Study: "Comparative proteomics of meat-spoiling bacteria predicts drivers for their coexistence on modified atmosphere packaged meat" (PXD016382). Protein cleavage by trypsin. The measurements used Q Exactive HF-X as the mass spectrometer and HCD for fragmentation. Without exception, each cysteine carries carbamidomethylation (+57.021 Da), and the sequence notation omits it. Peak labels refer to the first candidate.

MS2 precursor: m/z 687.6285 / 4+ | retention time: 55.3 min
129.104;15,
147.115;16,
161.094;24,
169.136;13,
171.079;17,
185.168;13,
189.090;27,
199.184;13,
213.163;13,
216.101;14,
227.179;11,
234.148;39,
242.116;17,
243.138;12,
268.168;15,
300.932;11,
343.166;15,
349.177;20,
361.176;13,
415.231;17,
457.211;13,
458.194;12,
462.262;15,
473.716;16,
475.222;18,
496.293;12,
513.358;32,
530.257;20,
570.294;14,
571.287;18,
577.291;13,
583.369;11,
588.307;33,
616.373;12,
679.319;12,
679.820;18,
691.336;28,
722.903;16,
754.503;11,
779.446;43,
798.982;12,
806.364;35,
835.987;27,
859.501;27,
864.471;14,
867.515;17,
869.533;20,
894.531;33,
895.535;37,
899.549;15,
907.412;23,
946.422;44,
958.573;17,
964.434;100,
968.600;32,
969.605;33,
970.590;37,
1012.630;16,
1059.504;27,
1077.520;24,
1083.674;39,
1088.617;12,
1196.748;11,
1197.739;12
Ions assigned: y1-H2O (129.104) | y1 (147.115) | a2 (161.094) | b2-H2O (171.079) | b2 (189.090) | int. LL-CO (199.184) | int. TN (216.101) | int. LL (227.179) | y2 (234.148) | b3-H2O (242.116) | b4-H2O (343.166) | y3 (349.177) | b4 (361.176) | b5-H2O (457.211) | b5-NH3 (458.194) | y4 (462.262) | y9-H2O++ (473.716) | b5 (475.222) | y10-H2O++ (530.257) | b6-H2O (570.294) | y5 (577.291) | b6 (588.307) | y6 (691.336) | b14++ (722.903) | b15++ (779.446) | y7 (806.364) | b16++ (835.987) | y8 (907.412) | y9-H2O (946.422) | y9 (964.434) | y10-H2O (1059.504) | y10 (1077.520)
Plausible peptides:
- TSATNIADKKPFAVLLLGTDNDLDSK [99%]
Modifications: none | Elemental formula: C120H199N31O42 | Measured neutral mass: 2746.485 Da | Stretches of unproven order: T1-S2, A3-T4, A7-V14
Probably co-isolated: LVIHGFLNPVVDQLPIKR/3 at m/z 686.76, with b2 (213.163) | y4 (513.358) | y6 (754.503) | y7 (869.533) | b8 (894.531) | y8 (968.600)